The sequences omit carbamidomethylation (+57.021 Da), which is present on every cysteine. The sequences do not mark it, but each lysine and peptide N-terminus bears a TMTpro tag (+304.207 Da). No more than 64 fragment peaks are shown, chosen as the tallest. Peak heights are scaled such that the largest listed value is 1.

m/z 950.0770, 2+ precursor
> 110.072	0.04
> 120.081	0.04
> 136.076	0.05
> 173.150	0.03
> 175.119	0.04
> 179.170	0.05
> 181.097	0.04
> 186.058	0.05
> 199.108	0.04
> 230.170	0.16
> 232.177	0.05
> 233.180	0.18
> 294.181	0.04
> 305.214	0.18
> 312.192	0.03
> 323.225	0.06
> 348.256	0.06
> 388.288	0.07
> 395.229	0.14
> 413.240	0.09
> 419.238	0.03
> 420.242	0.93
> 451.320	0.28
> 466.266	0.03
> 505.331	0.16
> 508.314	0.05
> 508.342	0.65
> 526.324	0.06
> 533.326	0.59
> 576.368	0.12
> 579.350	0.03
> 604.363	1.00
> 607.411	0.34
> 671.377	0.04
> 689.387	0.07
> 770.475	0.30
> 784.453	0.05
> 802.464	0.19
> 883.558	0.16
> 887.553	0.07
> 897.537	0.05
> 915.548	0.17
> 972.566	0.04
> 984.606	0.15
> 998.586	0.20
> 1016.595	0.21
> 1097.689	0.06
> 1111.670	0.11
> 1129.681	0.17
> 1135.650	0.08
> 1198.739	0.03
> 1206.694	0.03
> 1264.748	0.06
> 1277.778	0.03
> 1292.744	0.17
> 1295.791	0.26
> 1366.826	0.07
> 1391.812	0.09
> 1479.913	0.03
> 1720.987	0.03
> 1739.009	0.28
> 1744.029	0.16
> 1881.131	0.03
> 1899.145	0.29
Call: DIAPTLTLYVGK (99%)
Modified residues: only the fixed ones | Chemical formula: C76[13C]14H149N15[15N]4O24 | Precursor error: +1.1 ppm | Explained intensity: 81% | Backbone bonds with an ion: 11 of 11
Annotation: 451.320 -> y1, 508.342 -> y2, 607.411 -> y3, 770.475 -> y4, 883.558 -> y5, 984.606 -> y6, 1097.689 -> y7, 1198.739 -> y8, 1295.791 -> y9, 1366.826 -> y10, 1479.913 -> y11, 420.242 -> b1, 533.326 -> b2, 604.363 -> b3, 802.464 -> b5, 915.548 -> b6, 1016.595 -> b7, 1129.681 -> b8, 1292.744 -> b9, 1391.812 -> b10, 1277.778 -> y9-H2O, 784.453 -> b5-H2O, 897.537 -> b6-H2O, 998.586 -> b7-H2O, 1111.670 -> b8-H2O, 505.331 -> a2, 576.368 -> a3, 887.553 -> a6, 1264.748 -> a9, 1899.145 -> parent, 181.097 -> int PT-H2O, 199.108 -> int PT, 294.181 -> int PTL-H2O, 312.192 -> int PTL, 413.240 -> int PTLT, 526.324 -> int PTLTL, 689.387 -> int PTLTLY, 136.076 -> immonium Y, 305.214 -> cleaved tag

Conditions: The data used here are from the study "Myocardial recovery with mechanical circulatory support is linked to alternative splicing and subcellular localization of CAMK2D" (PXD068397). The material is from Homo sapiens. Proteins were proteolysed with trypsin. The measurements were made on Q Exactive HF-X. Note that fragments of known charge are reported as if singly charged.